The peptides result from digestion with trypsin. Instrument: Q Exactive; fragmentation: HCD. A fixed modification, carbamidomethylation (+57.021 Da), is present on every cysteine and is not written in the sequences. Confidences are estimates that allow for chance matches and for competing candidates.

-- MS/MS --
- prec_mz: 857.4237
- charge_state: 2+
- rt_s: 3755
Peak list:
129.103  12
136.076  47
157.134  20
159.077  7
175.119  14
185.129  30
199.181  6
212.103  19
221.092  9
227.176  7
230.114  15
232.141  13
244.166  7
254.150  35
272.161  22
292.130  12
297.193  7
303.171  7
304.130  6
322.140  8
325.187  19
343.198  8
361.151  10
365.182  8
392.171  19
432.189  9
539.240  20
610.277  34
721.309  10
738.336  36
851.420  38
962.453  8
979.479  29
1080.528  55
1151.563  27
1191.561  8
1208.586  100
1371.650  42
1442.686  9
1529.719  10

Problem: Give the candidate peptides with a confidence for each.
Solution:
1) LASAYGATQLQAFCGR (near certain)

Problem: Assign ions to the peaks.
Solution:
136.076  imm. Y
157.134  a(2)+
159.077  int(AS)
175.119  y(1)+
185.129  b(2)+
212.103  int(TQ-H2O)
221.092  int(YG)
230.114  int(TQ)
232.141  y(2)+
244.166  a(3)+
254.150  b(3)-H2O+
272.161  b(3)+
292.130  int(AYG)
304.130  int(SAY-H2O)
322.140  int(SAY)
325.187  b(4)-H2O+
343.198  b(4)+
392.171  y(3)+
539.240  y(4)+
610.277  y(5)+
721.309  y(6)-NH3+
738.336  y(6)+
851.420  y(7)+
962.453  y(8)-NH3+
979.479  y(8)+
1080.528  y(9)+
1151.563  y(10)+
1191.561  y(11)-NH3+
1208.586  y(11)+
1371.650  y(12)+
1442.686  y(13)+
1529.719  y(14)+

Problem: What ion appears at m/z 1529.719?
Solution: m/z 1529.719: y(14)+, the last 14 residues (SAYGATQLQAFCGR), charge 1+.